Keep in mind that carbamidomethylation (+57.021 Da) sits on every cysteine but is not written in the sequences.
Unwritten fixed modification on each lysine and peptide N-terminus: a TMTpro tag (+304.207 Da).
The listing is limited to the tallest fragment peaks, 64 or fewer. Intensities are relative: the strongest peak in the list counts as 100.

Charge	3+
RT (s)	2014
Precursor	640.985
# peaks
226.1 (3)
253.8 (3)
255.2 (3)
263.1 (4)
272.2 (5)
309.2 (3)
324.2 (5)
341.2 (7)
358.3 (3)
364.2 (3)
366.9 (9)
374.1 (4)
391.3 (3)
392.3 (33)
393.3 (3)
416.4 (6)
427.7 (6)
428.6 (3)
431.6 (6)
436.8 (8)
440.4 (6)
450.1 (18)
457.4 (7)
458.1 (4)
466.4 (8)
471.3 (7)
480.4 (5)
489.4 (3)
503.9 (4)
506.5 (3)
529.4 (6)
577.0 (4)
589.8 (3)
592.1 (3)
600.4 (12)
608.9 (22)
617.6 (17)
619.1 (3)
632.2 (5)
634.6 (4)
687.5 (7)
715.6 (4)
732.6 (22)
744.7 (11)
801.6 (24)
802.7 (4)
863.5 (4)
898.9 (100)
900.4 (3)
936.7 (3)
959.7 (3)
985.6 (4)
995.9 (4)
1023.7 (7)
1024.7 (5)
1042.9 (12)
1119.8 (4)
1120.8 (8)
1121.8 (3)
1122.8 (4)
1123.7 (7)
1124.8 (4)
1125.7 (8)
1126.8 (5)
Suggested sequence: SPQDM(+15.99)GSPGGSALGSPR
Confidence: secure
Could also be: none
Explained intensity: 60%
Protein: SRC kinase signaling inhibitor 1 (Srcin1, A0A571BG39)
Residues: 1115-1131
Observed mass: 1919.933 Da
Interpreted peaks:
b4++	366.9
b1	392.3
b1 M+1	393.3
y4	416.4
y10++	450.1
y6	600.4
b10-H2O++	608.9
b3	617.6
y7	687.5
b4	732.6
y8 or b13-H2O++	744.7
y9	801.6
y9 M+1	802.7
y10	898.9
b6	936.7
y11	985.6
b7	1023.7
b8	1120.8
b8 M+1	1121.8

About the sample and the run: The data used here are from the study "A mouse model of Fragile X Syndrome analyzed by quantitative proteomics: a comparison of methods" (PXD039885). The analysed material came from Mus musculus. Experimental condition: material: cerebellum; tmt mix: wild type and Fmr1 knockout. Peptides were produced with trypsin as the protease. The instrument was Orbitrap Eclipse, and the fragmentation method was HCD. Low-resolution MS/MS; allow 0.5 m/z on fragment masses.